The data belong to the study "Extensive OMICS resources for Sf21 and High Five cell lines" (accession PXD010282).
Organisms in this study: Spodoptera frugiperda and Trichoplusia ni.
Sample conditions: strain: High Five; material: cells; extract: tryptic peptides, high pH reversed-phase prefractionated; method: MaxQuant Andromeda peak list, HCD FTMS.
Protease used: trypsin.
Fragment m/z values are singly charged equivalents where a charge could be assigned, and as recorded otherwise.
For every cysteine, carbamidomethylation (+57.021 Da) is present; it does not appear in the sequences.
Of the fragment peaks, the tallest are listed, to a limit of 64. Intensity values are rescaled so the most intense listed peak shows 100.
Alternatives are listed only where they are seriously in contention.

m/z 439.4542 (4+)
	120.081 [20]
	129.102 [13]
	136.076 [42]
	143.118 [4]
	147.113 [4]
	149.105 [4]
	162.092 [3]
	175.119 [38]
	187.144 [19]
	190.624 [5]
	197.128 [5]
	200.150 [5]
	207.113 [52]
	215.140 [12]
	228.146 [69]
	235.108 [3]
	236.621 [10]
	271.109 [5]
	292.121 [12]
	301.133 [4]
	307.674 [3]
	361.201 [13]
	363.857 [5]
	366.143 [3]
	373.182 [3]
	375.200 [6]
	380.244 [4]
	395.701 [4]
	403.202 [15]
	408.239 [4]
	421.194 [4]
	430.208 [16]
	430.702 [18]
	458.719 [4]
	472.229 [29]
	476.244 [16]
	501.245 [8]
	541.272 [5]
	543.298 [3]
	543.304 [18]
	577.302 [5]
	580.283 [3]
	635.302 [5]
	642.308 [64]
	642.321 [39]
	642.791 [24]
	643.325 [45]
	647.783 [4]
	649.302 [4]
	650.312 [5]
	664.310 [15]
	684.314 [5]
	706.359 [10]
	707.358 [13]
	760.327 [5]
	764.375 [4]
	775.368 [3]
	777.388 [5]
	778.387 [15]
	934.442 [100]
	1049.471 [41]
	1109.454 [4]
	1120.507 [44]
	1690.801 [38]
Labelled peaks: 175.119 -> y1 +R, 649.302 -> y5, 403.202 -> y6(2+) +R, 934.442 -> y7 +E, 1049.471 -> y8 +D, 1120.507 -> y9 +A, 228.146 -> b2 +RA, 472.229 -> b4 +PM[Oxidation], 236.621 -> b4(2+), 635.302 -> b5 +Y, 458.719 -> y7-H2O(2+), 408.239 -> b4-CH4SO, 200.150 -> a2, 207.113 -> YA-CO internal, 235.108 -> YA internal, 136.076 -> imm. Y
ID: RAPM[Oxidation]YADERDLMDR (confident)
Chemical formula: C71H115N23O25S2 | Bonds covered: 8 of 13 | Species: Trichoplusia ni | Precursor neutral mass: 1753.788 Da | Residues the ladder does not order: R1-A2, P3-M4, D10-D13